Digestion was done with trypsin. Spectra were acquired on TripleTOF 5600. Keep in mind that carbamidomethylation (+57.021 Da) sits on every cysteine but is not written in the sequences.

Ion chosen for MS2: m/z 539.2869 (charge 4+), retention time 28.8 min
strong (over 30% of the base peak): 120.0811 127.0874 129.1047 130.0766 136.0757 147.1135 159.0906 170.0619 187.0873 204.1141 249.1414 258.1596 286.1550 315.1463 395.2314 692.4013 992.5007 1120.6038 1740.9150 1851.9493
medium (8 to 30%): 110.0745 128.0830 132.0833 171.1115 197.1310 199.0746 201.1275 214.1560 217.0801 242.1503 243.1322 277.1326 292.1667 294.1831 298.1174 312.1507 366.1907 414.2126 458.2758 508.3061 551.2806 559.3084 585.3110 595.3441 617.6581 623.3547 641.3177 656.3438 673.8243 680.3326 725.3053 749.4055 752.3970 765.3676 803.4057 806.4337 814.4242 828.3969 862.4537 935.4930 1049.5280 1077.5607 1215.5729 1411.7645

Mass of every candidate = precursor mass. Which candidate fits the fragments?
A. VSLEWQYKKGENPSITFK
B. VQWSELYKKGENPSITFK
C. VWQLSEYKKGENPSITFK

Chosen: C (VWQLSEYKKGENPSITFK). In terms of matched b and y ions, the counts are 11 for A, 13 for B and 15 for C.

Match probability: 0.99
Peak annotations: 120.0811 imm(F); 136.0757 imm(Y); 147.1135 y1; 159.0906 imm(W); 214.1560 internal QL-CO; 242.1503 internal QL; 258.1596 a2; 286.1550 b2; 292.1667 internal YK; 294.1831 y2; 315.1463 internal WQ; 395.2314 y3; 414.2126 b3; 508.3061 y4; 595.3441 y5; 692.4013 y6; 806.4337 y7; 814.4242 y14^2; 862.4537 y15-NH3^2; 935.4930 y8; 992.5007 y9; 1120.6038 y10; 1411.7645 y12; 1740.9150 y15; 1851.9493 y16-NH3